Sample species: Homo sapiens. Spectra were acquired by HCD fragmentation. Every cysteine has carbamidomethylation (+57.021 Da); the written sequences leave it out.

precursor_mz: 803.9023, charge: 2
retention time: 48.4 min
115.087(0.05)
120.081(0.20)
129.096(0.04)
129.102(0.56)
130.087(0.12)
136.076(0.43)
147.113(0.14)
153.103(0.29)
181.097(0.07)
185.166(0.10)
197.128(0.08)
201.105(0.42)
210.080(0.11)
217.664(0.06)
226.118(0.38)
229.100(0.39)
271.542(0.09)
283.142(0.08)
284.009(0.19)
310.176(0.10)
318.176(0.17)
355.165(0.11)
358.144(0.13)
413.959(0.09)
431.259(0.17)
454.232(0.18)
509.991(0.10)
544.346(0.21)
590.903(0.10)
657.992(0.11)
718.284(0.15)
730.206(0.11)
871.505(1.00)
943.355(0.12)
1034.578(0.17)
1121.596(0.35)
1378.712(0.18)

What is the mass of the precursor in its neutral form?
The calculation (m/z − 1.00728) × 2 returns 1605.790 Da.

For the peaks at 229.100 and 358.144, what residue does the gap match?
The two peaks differ by 129.044; this matches glutamate (E), residue mass 129.043.

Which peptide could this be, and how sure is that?
PMEQSYPMVLLGNK - 0.99

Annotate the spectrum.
{"y1-H2O": 129.10, "y1-NH3": 130.09, "imm(Y)": 136.08, "y1": 147.11, "a2": 201.11, "b2": 229.10, "y3": 318.18, "b3": 358.14, "y4": 431.26, "y5": 544.35, "b6-H2O": 718.28, "y8": 871.51, "y9": 1034.58, "y10": 1121.60, "y12": 1378.71}

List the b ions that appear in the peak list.
b2 and b3.